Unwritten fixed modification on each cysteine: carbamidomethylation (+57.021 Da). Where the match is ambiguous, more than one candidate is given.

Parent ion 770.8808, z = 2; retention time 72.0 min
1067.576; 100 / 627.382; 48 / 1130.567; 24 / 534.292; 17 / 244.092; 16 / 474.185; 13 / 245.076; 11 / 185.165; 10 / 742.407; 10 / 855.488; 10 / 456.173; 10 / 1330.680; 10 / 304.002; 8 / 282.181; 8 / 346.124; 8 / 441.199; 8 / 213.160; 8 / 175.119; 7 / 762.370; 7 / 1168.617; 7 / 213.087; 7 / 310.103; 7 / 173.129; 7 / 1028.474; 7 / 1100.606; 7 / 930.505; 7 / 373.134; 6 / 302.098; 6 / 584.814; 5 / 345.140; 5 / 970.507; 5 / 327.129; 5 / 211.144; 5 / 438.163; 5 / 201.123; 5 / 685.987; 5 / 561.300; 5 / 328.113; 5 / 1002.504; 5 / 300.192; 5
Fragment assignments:
ion	m/z
y1 +R	175.119
y5	627.382
y6 +D	742.407
y7 +L	855.488
y8 +D	970.507
y9 +P	1067.576
y9++	534.292
y10 +T	1168.617
y10++	584.814
b3 +AGD	244.092
b4 +E	373.134
b5 +T	474.185
b5-H2O	456.173
a4	345.140
precursor-NH3++	762.370
int PD	213.087
int DE	245.076
int GDE	302.098
int DET-H2O	328.113
int DET	346.124
int PDLD	441.199
Proposed peptide: AGDETPDLDPELLR
Probability: 0.99
Modifications: none; Chemical formula: C65H105N17O26; Theoretical neutral mass: 1539.7417 Da; Precursor mass error: +3.5 ppm; Share of listed intensity explained: 69%; Cleavages seen: 8 of 13; Taxon: Bos taurus; Order not fixed by the main ion series: A1-D3, P10-L13

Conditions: The sample was sourced from Bos taurus. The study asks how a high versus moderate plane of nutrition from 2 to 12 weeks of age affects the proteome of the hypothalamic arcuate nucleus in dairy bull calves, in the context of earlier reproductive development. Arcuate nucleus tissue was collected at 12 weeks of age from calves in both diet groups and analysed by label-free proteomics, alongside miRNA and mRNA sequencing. Sample conditions: material: hypothalamic arcuate nucleus. The digestion used trypsin. These are HCD spectra acquired on Q Exactive HF.